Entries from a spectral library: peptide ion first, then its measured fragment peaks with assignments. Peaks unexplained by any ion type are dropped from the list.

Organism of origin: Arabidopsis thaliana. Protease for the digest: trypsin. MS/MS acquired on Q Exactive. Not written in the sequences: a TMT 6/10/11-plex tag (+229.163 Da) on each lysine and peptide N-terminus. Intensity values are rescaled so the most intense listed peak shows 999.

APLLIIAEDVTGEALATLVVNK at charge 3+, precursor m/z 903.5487
159.077; 53 <internal TG>
201.087; 73 <internal AE>
230.170; 369 <cleaved tag>
273.212; 62 <a1>
301.207; 99 <b1>
376.276; 143 <y1>
429.200; 68 <internal IAED>
490.319; 410 <y2>
511.343; 220 <b3>
589.387; 300 <y3>
624.429; 648 <b4>
688.457; 254 <y4>
737.512; 999 <b5>
850.598; 139 <b6>
921.631; 96 <b7>
973.630; 88 <y7>
1086.699; 90 <y8>
1165.705; 122 <b9>
Match confidence: very strong